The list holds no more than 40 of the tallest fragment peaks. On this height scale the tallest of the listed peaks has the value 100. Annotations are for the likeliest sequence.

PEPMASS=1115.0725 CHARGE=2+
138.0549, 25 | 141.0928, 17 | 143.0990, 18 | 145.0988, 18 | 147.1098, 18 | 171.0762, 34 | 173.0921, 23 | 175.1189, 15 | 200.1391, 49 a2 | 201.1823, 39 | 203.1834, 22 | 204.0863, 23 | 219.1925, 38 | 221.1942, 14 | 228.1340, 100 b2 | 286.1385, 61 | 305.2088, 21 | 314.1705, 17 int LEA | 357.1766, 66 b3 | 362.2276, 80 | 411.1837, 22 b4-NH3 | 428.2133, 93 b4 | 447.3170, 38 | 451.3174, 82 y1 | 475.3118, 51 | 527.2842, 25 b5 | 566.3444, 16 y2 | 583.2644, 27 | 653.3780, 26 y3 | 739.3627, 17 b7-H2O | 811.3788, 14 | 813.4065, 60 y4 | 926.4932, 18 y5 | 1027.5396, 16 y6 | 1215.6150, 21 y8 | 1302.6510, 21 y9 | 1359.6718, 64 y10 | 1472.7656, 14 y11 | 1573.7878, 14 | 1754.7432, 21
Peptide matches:
1) NLEAVETLGSTSTIC(cam)SDK(itraq8) - 99%
Modified residues: carbamidomethylation on C15 and an iTRAQ 8-plex tag on K18 | Calculated monoisotopic mass: 2228.1149 Da | Precursor mass error: +7.0 ppm | Matched intensity: 54% | Bond coverage: 14 of 17 | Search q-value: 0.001 | Residues whose order the peaks leave open: N1-L2, E6-T7, T11-S12

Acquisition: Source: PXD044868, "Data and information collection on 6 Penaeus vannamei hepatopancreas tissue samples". Species sampled: Penaeus vannamei. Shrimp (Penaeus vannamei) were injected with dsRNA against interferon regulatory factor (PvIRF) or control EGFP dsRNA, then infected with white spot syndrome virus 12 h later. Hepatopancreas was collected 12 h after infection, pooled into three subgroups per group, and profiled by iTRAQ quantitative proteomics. Sample conditions: material: hepatopancreas; treatment: white spot syndrome virus infection; time: 12 h post infection. Protein digestion was performed with trypsin. These spectra were measured on Q Exactive HF.